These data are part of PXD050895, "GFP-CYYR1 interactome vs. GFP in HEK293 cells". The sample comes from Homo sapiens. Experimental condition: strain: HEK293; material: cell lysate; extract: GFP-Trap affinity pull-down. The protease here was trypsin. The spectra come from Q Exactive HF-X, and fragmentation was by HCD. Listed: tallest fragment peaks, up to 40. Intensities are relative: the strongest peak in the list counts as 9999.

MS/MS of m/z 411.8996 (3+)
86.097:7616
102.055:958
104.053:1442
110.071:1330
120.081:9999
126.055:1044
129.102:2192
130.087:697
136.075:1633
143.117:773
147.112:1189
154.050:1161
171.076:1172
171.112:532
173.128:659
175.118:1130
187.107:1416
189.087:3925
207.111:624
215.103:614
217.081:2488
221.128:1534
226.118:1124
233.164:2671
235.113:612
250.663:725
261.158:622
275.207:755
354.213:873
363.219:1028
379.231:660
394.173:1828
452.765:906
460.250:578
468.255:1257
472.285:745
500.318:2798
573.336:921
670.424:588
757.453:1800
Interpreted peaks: 147.112 = y1 +K, 275.207 = y2 +K, 500.318 = y4 +PQ, 250.663 = y4 2+, 670.424 = y6 +GL, 757.453 = y7 +S, 379.231 = y7 2+, 452.765 = y8 2+ +F, 217.081 = b2 +SE, 129.102 = y1-H2O, 130.087 = y1-NH3, 189.087 = a2, 143.117 = internal GL-CO, 171.112 = internal GL, 226.118 = internal PQ, 233.164 = internal LF-CO, 261.158 = internal LF, 354.213 = internal PQK, 86.097 = imm L/I, 102.055 = imm E, 120.081 = imm F
Candidate peptides:
#1 SELFSGLPQKK - 99%
Intensity explained: 68%; Cleavages seen: 7 of 10; Source protein: Probable arginine--tRNA ligase, mitochondrial (RARS2, Q5T160); Residues: 116-126; Species: Homo sapiens